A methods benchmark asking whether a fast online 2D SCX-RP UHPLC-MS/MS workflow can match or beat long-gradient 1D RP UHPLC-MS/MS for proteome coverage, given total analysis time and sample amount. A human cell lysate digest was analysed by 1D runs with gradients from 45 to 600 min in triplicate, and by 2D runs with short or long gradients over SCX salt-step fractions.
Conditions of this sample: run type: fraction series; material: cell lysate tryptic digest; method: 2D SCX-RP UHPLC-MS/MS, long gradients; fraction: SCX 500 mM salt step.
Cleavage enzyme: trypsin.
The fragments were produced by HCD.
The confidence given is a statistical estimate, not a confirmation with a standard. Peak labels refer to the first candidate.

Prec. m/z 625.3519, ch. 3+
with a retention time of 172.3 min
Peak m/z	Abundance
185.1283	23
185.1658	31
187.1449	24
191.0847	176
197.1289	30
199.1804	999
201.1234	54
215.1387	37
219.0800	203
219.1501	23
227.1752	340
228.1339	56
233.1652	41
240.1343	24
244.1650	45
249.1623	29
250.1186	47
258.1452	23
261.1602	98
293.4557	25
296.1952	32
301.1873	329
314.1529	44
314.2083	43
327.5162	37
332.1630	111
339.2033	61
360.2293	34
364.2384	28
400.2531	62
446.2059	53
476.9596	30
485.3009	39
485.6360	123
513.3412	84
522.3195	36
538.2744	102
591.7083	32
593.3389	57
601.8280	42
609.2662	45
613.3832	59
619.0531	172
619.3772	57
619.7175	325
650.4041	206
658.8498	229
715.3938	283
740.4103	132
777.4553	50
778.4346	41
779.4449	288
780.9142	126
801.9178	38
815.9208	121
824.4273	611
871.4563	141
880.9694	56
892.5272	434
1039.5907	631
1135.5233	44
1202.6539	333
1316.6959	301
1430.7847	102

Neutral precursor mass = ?
1873.034 Da; that is (m/z − 1.00728) times 3.

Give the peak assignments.
y2 +PK at 244.1650 | y3 +G at 301.1873 | y4 +V at 400.2531 | y5 +L at 513.3412 | y6 +H at 650.4041 | y7 +Q[Deamidated] at 779.4449 | y8 +L at 892.5272 | y9 +F at 1039.5907 | y10 +Y at 1202.6539 | y10^2 at 601.8280 | y11 +N at 1316.6959 | y11^2 at 658.8498 | y12^2 +L at 715.3938 | y13^2 +M at 780.9142 | y14^2 +S at 824.4273 | y15^2 +I at 880.9694 | b2 +II at 227.1752 | b3 +S at 314.2083 | b14^2 at 815.9208 | b3-H2O at 296.1952 | b13-H2O^2 at 778.4346 | a2 at 199.1804 | internal SM-CO at 191.0847 | internal IS at 201.1234 | internal SM at 219.0800 | internal LN at 228.1339 | internal FL-CO at 233.1652 | internal FL at 261.1602 | internal ISM-H2O at 314.1529 | internal ISM at 332.1630 | internal SMLN at 446.2059

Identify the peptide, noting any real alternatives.
IISMLNYFLQ[Deamidated]HLVGPK, very high, 99%

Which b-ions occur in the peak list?
b2, b3 and b14.

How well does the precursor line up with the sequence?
+8.9 ppm, based on a calculated m/z of 625.3463.